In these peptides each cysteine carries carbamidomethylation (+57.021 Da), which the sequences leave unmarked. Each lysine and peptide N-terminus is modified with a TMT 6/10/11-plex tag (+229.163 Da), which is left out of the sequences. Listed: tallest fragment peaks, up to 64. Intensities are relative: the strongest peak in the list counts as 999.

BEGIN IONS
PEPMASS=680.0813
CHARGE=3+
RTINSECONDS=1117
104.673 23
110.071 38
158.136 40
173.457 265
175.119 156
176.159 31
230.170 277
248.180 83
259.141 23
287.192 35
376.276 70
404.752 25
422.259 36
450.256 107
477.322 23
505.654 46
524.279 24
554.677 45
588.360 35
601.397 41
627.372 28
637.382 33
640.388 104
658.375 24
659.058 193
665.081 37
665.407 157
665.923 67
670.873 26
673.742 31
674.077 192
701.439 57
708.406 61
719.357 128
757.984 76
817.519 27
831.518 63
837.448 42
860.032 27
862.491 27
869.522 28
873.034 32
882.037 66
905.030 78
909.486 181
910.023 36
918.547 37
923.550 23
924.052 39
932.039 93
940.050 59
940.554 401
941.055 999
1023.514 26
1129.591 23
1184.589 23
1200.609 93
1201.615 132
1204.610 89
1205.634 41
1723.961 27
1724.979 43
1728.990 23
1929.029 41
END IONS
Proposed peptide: AKKGEEALFTTR
Confidence: 99%
Other possibilities: -
Formula: C83[13C]12H159N20[15N]3O25
Precursor mass error: +1.5 ppm
Share of listed intensity explained: 24%
Bond coverage: 9 of 11
Protein's organism: Homo sapiens
Neutral mass: 2037.222 Da
Order taken from the database: G4-E5
What each peak is: y1 at 175.119; intact tag at 230.170; y2-NH3 at 259.141; y4 at 524.279; b5 2+ at 601.397; b6 2+ at 665.923; prec-H2O 3+ at 674.077; b7 2+ at 701.439; y6 at 708.406; b8 2+ at 757.984; b9 2+ at 831.518; y7 at 837.448; y11 2+ at 869.522; b10-H2O 2+ at 873.034; b10 2+ at 882.037; b11-H2O 2+ at 923.550; b11-NH3 2+ at 924.052; y9 at 1023.514

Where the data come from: The sample was prepared from Homo sapiens. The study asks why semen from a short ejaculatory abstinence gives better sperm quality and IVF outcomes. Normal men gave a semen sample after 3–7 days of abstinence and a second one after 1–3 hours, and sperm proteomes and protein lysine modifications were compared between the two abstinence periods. Conditions of this sample: material: sperm from semen; clinical group: normal. Digestion was done with trypsin. The spectra come from Orbitrap Fusion, and fragmentation was by HCD.